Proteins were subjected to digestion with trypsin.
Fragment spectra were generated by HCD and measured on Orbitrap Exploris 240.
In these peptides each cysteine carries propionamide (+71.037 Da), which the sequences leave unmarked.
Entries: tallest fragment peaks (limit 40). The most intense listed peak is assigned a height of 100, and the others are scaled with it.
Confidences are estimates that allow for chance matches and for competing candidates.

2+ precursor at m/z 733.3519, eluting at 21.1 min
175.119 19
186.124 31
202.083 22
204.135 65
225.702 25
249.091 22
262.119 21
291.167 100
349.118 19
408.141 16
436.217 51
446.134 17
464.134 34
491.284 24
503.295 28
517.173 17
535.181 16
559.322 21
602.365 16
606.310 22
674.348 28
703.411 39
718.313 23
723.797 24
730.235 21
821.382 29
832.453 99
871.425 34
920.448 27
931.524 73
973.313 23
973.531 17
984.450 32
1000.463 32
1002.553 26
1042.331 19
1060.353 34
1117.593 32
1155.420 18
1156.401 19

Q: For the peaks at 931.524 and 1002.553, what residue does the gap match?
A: The observed gap, 71.029, agrees with the residue mass of alanine (A), 71.037.

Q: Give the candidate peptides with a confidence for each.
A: SGGM(ox)DAVQ(deam)TVTGGLR, 99%

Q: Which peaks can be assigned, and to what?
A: 175.119 (y1) | 503.295 (y5) | 602.365 (y6) | 703.411 (y7) | 832.453 (y8) | 931.524 (y9) | 1002.553 (y10) | 1117.593 (y11) | 202.083 (b3) | 349.118 (b4) | 535.181 (b6) | 446.134 (b5-H2O) | 517.173 (b6-H2O) | 1000.463 (b11-CH4SO)

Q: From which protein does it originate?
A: EH domain-containing protein 4 (Ehd4, Q9EQP2), residues 15 to 29.

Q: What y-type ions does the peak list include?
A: y1, y5, y6, y7, y8, y9, y10 and y11.